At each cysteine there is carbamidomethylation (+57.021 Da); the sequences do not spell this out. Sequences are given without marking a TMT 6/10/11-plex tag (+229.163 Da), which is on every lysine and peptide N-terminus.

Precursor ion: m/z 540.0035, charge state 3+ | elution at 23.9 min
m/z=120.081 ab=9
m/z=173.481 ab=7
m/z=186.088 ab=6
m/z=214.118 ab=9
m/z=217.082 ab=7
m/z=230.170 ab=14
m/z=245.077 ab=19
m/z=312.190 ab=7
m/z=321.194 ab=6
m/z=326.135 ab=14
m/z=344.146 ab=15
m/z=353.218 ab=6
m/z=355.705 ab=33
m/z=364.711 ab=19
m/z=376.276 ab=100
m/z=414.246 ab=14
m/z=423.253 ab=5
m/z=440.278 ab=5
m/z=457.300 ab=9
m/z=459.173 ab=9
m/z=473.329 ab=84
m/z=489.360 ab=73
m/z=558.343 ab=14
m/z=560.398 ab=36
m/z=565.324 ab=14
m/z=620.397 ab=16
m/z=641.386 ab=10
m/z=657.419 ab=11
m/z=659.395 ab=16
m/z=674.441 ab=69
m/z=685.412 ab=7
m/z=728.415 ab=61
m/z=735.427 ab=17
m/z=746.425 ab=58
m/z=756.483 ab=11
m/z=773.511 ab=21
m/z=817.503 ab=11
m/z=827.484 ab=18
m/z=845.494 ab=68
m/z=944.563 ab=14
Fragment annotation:
- y1, 376.276
- y2, 489.360
- y3, 560.398
- y4, 674.441
- y5, 773.511
- b3, 457.300
- b4, 558.343
- b5, 659.395
- b6, 746.425
- b7, 845.494
- b8, 944.563
- y4-NH3, 657.419
- y5-NH3, 756.483
- b5-H2O, 641.386
- b6-H2O, 728.415
- b7-H2O, 827.484
- a7, 817.503
- NA internal, 186.088
- VN internal, 214.118
- intact tag, 230.170
Candidates:
1. VGATTSVVNAIK [0.99]
Modified residues: only the fixed ones
Formula: C66[13C]8H130N16[15N]2O21
Precursor mass error: +1.2 ppm
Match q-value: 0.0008
Source protein: Uncharacterized protein (CHLRE_05g233305v5, A0A2K3DRU1)
Location: 176-187
Protein's organism: Chlamydomonas reinhardtii
Residues whose order the peaks leave open: V1-A3

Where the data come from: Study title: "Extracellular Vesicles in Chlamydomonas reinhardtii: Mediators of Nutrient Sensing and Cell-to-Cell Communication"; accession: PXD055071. Source organism: Chlamydomonas reinhardtii. Digestion was done with trypsin. Precursors were fragmented using HCD; instrument: Orbitrap Fusion.